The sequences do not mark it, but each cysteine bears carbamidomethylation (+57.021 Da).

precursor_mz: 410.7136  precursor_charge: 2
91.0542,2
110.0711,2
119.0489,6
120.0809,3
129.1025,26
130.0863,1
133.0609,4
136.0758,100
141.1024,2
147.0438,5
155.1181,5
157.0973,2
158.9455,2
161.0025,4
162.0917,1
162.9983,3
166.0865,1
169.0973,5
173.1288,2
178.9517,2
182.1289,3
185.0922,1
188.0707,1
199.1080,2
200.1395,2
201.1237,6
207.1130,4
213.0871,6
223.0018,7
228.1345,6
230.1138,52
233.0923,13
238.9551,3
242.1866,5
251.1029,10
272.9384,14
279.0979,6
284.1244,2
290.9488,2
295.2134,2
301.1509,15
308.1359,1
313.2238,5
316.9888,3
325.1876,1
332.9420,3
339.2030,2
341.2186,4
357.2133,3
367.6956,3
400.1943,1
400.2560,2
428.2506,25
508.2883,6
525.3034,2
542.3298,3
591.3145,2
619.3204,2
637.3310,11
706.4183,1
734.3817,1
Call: YDIKAPN
Estimated confidence: 95%
Monoisotopic mass: 819.4127 Da | Cleavages seen: 4 of 6 | From protein: Small ribosomal subunit protein eS1 (rps-3A, P48154) | Residues: 29-35 | Precursor neutral mass: 819.413 Da | Termini: one end was not made by the enzyme
Peak identities: Imm-Y = 136.0758 | y2 = 230.1138 | internal-DIKA = 428.2506 | y3 = 301.1509 | a2 = 251.1029 | b2 = 279.0979 | y2-NH3 = 213.0871 | internal-IK = 242.1866 | internal-AP = 169.0973 | internal-IKA = 313.2238 | y1 = 133.0609 | internal-DIK = 357.2133 | y5 = 542.3298 | internal-AP-CO = 141.1024 | internal-KA = 200.1395 | y5-NH3 = 525.3034 | b5 = 591.3145 | y3-NH3 = 284.1244

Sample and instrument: The biological material was derived from Caenorhabditis elegans. Recorded for this sample: strain: syp-4::ha(ie29); gfp::cosa-1(meIs8); genotype: HA-tagged SYP-4, GFP-tagged COSA-1; material: meiotic nuclei from germline; time: young adult (48 hours after L1); medium: peptone-enriched nematode growth medium with E. coli OP50; treatment: bait: anti-HA antibody (SYP-4::HA); extract: anti-HA immunoprecipitation, in-gel digestion. The digesting enzyme was chymotrypsin.